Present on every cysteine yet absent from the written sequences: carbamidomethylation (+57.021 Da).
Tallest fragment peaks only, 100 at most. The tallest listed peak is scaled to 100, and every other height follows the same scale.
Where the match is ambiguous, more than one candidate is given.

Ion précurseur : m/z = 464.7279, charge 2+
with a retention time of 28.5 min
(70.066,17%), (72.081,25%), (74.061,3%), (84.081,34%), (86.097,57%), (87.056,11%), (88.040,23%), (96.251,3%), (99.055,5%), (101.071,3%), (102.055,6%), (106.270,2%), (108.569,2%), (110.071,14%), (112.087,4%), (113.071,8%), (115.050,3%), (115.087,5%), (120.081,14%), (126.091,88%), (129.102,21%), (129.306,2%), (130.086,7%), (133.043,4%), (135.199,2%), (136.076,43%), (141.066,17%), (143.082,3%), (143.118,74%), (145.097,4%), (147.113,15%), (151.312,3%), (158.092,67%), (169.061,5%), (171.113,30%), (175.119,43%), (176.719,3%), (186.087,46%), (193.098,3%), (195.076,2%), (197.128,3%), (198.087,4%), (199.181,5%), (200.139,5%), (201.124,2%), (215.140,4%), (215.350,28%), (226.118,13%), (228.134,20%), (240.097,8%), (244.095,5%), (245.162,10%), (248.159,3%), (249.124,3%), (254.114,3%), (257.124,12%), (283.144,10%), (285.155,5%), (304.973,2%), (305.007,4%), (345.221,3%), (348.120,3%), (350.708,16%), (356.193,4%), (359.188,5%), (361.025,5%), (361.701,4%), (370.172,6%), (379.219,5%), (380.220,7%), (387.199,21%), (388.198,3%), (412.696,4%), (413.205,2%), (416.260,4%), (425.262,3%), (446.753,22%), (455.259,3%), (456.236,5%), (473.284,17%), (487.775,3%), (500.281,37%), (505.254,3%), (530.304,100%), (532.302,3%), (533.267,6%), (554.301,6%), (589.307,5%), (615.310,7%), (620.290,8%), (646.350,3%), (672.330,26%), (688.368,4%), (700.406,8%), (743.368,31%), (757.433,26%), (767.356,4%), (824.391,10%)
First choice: NAAGDLPDR
How sure: 0.99
Calculated monoisotopic mass: 927.4410 Da
Matched intensity: 32%
Backbone bonds with an ion: 6 of 8
Observed mass: 927.441 Da
Fragment ions: 70.066 is imm P, 86.097 is imm L/I, 87.056 is a1, 88.040 is imm D, 112.087 is imm R-NH3, 158.092 is a2, 169.061 is b2-NH3, 175.119 is y1, 186.087 is b2, 240.097 is b3-NH3, 257.124 is b3, 370.172 is y3-NH3, 387.199 is y3, 500.281 is y4, 615.310 is y5, 672.330 is y6, 743.368 is y7

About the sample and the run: Digested with trypsin. Precursors were fragmented using HCD; instrument: Q Exactive HF-X.